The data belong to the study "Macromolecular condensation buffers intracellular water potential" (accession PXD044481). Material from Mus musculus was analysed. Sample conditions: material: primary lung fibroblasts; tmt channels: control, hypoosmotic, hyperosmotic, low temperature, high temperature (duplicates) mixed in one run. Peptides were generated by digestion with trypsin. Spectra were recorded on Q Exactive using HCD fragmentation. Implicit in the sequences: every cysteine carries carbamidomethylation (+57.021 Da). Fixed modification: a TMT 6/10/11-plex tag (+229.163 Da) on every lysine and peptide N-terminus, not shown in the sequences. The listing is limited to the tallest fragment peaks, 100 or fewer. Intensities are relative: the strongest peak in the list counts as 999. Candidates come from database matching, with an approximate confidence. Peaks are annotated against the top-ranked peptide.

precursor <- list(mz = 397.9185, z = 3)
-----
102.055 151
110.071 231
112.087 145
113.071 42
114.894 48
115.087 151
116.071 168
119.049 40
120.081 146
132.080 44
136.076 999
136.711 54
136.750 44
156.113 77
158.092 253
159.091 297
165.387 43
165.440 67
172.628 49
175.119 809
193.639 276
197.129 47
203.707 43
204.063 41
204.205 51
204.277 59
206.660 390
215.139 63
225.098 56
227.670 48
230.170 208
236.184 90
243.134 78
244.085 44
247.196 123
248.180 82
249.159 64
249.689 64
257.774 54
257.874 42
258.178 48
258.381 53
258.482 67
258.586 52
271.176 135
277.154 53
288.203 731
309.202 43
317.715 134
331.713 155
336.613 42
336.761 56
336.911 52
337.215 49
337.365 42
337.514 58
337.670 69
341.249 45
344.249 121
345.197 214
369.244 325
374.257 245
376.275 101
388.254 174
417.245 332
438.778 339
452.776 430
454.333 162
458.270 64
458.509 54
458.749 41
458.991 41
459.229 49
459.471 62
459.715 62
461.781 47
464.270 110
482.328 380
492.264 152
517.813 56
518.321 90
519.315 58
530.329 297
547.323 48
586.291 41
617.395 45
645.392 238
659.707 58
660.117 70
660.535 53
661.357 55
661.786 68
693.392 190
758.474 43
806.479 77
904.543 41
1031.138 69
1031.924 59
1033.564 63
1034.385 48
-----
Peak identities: 175.119 (y1 +R), 288.203 (y2 +L), 417.245 (y3 +E), 530.329 (y4 +L), 693.392 (y5 +Y), 806.479 (y6 +I), 193.639 (b1 2+ +R), 331.713 (b3 2+ +IY), 388.254 (b4 2+ +L), 904.543 (b5 +E), 452.776 (b5 2+), 158.092 (y1-NH3), 271.176 (y2-NH3), 482.328 (b2-NH3), 645.392 (b3-NH3), 758.474 (b4-NH3), 215.139 (internal-LE-CO), 243.134 (internal-LE), 249.159 (internal-IY-CO), 277.154 (internal-IY), 102.055 (immonium E), 112.087 (immonium R-NH3), 136.076 (immonium Y), 230.170 (tag ion)
Best hit: RIYLELR (confidence 0.99)
Chemical formula: C52[13C]4H95N14[15N]O13; Calculated monoisotopic mass: 1190.7338 Da; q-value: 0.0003; Taxon: Mus musculus